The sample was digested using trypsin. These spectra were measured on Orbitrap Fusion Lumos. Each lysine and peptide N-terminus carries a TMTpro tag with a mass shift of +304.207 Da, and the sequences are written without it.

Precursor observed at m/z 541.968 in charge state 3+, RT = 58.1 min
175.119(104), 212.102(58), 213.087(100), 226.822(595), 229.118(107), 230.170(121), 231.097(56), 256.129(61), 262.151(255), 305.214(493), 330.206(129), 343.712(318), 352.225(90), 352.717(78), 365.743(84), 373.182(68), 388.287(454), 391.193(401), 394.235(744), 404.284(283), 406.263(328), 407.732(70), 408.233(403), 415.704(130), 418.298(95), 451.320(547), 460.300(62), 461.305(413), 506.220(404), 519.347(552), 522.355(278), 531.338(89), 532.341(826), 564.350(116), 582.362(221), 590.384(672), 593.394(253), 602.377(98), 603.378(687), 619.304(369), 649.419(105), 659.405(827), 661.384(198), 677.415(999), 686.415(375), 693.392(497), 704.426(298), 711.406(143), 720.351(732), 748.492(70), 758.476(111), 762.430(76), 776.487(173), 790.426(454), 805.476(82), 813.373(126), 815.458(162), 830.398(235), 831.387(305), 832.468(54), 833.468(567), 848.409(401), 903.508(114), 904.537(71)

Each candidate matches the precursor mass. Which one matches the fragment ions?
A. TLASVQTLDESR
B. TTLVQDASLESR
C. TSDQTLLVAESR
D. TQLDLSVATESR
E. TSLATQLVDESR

Option A. Matched ions (b and y): 13 for A, 4 for B, 5 for C, 5 for D and 6 for E.

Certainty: 0.99
Assignments: 175.119 y(1), 262.151 y(2), 305.214 intact tag, 373.182 y(3)-H2O, 391.193 y(3), 406.263 b(1), 415.704 y(7)-H2O^2+, 506.220 y(4), 519.347 b(2), 590.384 b(3), 619.304 y(5), 649.419 a(4), 659.405 b(4)-H2O, 677.415 b(4), 720.351 y(6), 748.492 a(5), 758.476 b(5)-H2O, 776.487 b(5), 830.398 y(7)-H2O, 831.387 y(7)-NH3, 848.409 y(7), 904.537 b(6)